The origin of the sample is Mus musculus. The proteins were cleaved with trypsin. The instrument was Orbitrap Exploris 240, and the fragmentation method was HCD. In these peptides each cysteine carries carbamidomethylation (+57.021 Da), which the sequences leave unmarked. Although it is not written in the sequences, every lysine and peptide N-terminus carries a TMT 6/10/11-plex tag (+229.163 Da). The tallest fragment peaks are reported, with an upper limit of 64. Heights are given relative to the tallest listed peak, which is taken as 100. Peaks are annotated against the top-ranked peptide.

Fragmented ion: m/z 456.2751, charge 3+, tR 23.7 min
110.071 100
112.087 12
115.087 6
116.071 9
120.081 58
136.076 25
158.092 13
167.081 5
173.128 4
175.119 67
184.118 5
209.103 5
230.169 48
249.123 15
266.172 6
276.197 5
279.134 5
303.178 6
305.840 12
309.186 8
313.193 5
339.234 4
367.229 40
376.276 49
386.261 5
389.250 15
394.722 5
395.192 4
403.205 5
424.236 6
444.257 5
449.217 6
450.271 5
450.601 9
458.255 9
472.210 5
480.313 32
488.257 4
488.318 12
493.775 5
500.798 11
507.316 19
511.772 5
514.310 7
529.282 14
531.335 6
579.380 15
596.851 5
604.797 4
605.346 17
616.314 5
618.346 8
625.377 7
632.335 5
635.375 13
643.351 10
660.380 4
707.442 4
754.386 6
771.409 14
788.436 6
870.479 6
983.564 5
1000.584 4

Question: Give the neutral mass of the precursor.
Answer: Taking the proton mass 1.00728 off the m/z and then multiplying by 3 gives 1365.803 Da.

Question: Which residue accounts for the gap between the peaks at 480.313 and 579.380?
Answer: Gap: 99.067 | Match: valine (V) | Residue mass: 99.068

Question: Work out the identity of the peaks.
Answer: [(175.119, "y1 +R"), (531.335, "y4 +SLR"), (266.172, "y4++"), (660.380, "y5 +E"), (788.436, "y6 +Q"), (394.722, "y6++"), (444.257, "y7++ +V"), (1000.584, "y8 +L"), (500.798, "y8++"), (367.229, "b1 +H"), (184.118, "b1++"), (480.313, "b2 +L"), (579.380, "b3 +V"), (707.442, "b4 +Q"), (596.851, "b8++"), (158.092, "y1-NH3"), (514.310, "y4-NH3"), (643.351, "y5-NH3"), (771.409, "y6-NH3"), (870.479, "y7-NH3"), (983.564, "y8-NH3"), (339.234, "a1"), (450.271, "parent-H2O+++"), (450.601, "parent-NH3+++"), (110.071, "immonium H"), (112.087, "immonium R-NH3"), (230.169, "intact tag")]

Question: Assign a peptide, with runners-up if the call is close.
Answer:
- HLVQESLRR 99%

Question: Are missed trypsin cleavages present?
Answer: 1 left uncut: after R8.

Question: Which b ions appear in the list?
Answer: b1, b2, b3, b4 and b8.

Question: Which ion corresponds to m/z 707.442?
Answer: Identity of m/z 707.442: b4 - the first 4 residues (HLVQ), charge 1+.

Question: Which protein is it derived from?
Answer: Urocanate hydratase (Uroc1, Q8VC12), residues 377 to 385.